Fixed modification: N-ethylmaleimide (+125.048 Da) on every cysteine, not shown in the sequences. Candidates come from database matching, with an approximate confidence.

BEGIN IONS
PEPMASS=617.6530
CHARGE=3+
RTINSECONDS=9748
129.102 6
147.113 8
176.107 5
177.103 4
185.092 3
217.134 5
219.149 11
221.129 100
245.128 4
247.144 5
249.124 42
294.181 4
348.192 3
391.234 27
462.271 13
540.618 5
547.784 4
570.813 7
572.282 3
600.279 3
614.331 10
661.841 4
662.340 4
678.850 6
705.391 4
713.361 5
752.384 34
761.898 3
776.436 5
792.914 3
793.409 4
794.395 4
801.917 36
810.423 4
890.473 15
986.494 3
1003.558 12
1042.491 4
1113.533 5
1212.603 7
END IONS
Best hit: TFVFESHLNASGVAPFK 0.99
Modified residues: none
Calculated monoisotopic mass: 1849.9363 Da
Error: +0.5 ppm
Intensity explained: 84%
Backbone bonds with an ion: 13 of 16
Protein match: TEP1-F (Tep4, M9PDR0)
Neutral mass: 1849.937 Da
Order not fixed by the main ion series: T1-F2, S11-V13
Identified fragments: 129.102 y1-H2O+ | 147.113 y1+ | 217.134 internal PF-CO | 219.149 internal FV-CO | 221.129 a2+ | 245.128 internal PF | 247.144 internal FV | 249.124 b2+ | 294.181 y2+ | 348.192 b3+ | 391.234 y3+ | 462.271 y4+ | 570.813 y11++ | 614.331 y12++ | 678.850 y13++ | 705.391 y7+ | 752.384 y14++ | 776.436 y8+ | 792.914 y15-H2O++ | 793.409 y15-NH3++ | 801.917 y15++ | 890.473 y9+ | 1003.558 y10+

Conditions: organism=Drosophila melanogaster. Sample details: strain: S2R+; material: cells; genotype: control knockdown (lacZ dsRNA). The protease here was trypsin. Spectra were acquired by HCD fragmentation; the instrument was Q Exactive Plus.